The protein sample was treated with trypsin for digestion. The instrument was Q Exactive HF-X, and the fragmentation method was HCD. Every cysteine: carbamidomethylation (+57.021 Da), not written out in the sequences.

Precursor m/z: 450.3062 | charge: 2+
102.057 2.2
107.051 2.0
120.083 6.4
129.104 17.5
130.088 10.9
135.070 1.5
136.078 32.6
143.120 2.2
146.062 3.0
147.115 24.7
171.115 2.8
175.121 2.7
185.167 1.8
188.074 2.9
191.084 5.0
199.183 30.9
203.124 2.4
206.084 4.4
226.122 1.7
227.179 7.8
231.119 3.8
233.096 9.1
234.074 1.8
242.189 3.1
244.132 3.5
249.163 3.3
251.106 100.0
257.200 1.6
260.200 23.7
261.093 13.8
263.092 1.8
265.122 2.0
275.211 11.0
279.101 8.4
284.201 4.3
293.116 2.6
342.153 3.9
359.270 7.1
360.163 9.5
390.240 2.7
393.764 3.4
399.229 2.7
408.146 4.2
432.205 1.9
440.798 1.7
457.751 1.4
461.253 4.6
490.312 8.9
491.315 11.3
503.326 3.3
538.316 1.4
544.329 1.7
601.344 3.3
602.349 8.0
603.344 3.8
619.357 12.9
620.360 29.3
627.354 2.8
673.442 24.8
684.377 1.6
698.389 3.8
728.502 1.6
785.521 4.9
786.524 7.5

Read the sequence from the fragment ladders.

The precursor sits at m/z 450.3062 with charge 2+, so the neutral mass is 898.598 Da.

The y ions, taken from the C-terminus, build up from water plus a proton (19.018):
y1 147.115: +128.097 = K
y2 275.211: +128.096 = K
y3 390.240: +115.029 = D
y4 503.326: +113.086 = L/I
y(n) 786.524: +283.198 = residues left unassigned
Subtracting the last y ion from MH+: 113.08 = L/I

Reading from the N-terminal end, the b series starts at a proton (1.007):
b2 227.179: +226.172 = tentatively L/I + L/I
b3 284.201: +57.022 = G

b 227.179 plus y 786.524 differs from the neutral mass plus two protons by 113.09 = L/I
b 284.201 plus y 503.326 differs from the neutral mass plus two protons by 113.09 = L/I

This spectrum was matched to LLGLLDKK, which has a computed mass of 898.585 Da. Telling L from I takes more than these masses.

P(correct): 99%
Assignments: y1-H2O = 129.10 | y1-NH3 = 130.09 | y1 = 147.12 | a2 = 199.18 | b2 = 227.18 | y2-H2O = 257.20 | y2 = 275.21 | b3 = 284.20 | y3 = 390.24 | y7++ = 393.76 | y4 = 503.33 | y7 = 786.52
Looks chimeric with: DYEMVLK, 2+, precursor 449.23. Ions: y2 = 260.20 | b2 = 279.10 | y3 = 359.27 | b3 = 408.15 | y4 = 490.31 | y5 = 619.36